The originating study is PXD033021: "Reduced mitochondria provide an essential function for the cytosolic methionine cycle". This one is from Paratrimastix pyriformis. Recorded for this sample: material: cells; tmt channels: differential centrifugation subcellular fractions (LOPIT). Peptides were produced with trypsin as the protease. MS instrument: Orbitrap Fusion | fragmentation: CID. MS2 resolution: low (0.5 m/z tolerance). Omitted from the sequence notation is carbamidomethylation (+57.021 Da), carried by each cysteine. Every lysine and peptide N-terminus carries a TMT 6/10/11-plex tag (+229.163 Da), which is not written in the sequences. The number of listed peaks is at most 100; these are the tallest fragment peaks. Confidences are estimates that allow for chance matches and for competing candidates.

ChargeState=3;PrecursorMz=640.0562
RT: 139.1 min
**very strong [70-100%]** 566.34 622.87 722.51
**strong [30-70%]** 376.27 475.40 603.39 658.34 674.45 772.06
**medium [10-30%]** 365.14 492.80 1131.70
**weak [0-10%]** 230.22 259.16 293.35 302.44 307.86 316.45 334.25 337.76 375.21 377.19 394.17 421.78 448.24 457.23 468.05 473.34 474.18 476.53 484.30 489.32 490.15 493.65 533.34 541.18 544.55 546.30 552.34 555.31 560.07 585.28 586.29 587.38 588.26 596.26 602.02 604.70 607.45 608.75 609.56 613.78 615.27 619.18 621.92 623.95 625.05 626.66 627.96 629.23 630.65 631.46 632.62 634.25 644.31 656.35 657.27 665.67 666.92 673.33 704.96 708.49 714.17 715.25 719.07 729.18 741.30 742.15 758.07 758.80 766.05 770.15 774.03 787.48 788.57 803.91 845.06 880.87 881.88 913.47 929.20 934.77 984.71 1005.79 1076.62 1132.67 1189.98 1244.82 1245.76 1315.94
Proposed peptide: LRDDIAAFIAQVK
Confidence in the match: 99%
Theoretical neutral mass: 1917.1453 Da
Mass error: +0.8 ppm
Backbone bonds with an ion: 10 of 12
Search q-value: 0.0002
Protein's organism: Paratrimastix pyriformis
Observed mass: 1917.147 Da
Order taken from the database: L1-D3
Interpreted peaks: b3 2+ = 307.86; b4 2+ = 365.14; y1 = 376.27; y1 iso1 = 377.19; b6 2+ = 457.23; y2 = 475.40; y2 iso1 = 476.53; b7 2+ = 492.80; b8 2+ = 566.34; y3 = 603.39; b9 2+ = 622.87; b10 2+ = 658.34; y4 = 674.45; b11 2+ = 722.51; b12 2+ = 772.06; y5 = 787.48; y5 iso1 = 788.57; b6 = 913.47; b7 = 984.71; y8 = 1076.62; b8 = 1131.70; b8 iso1 = 1132.67; b9 = 1244.82; b9 iso1 = 1245.76